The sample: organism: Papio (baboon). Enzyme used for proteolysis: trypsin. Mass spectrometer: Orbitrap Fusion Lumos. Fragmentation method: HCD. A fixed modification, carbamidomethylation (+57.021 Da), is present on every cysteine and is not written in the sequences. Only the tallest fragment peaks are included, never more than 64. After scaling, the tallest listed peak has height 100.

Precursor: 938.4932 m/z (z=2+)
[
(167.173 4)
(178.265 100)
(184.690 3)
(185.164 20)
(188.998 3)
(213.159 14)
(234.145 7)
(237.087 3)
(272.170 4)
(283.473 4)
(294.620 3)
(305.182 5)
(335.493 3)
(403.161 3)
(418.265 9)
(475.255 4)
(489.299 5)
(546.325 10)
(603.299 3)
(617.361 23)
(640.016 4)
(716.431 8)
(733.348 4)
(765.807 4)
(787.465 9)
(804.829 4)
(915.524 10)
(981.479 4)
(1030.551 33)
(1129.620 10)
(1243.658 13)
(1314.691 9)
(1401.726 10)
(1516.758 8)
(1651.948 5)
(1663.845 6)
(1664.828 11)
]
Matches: {"IVFDSANVDQAVAGALASK": "99%"}
Calculated mass: 1874.9738 Da
Precursor mass error: -1.0 ppm
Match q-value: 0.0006
From protein: Succinate-semialdehyde dehydrogenase (ALDH5A1, A0A096NLC1)
Neutral mass: 1874.972 Da
Termini: one end was not made by the enzyme
Order not shown by the fragments: I1-V2, S18-K19
Labelled peaks:
[
(167.173 4) (n/a)
(178.265 100) (n/a)
(184.690 3) (n/a)
(185.164 20) (a2)
(188.998 3) (n/a)
(213.159 14) (b2)
(234.145 7) (y2)
(237.087 3) (n/a)
(272.170 4) (n/a)
(283.473 4) (n/a)
(294.620 3) (n/a)
(305.182 5) (y3)
(335.493 3) (n/a)
(403.161 3) (n/a)
(418.265 9) (y4)
(475.255 4) (b4)
(489.299 5) (y5)
(546.325 10) (y6)
(603.299 3) (n/a)
(617.361 23) (y7)
(640.016 4) (n/a)
(716.431 8) (y8)
(733.348 4) (n/a)
(765.807 4) (n/a)
(787.465 9) (y9)
(804.829 4) (n/a)
(915.524 10) (y10)
(981.479 4) (n/a)
(1030.551 33) (y11)
(1129.620 10) (y12)
(1243.658 13) (y13)
(1314.691 9) (y14)
(1401.726 10) (y15)
(1516.758 8) (y16)
(1651.948 5) (n/a)
(1663.845 6) (n/a)
(1664.828 11) (n/a)
]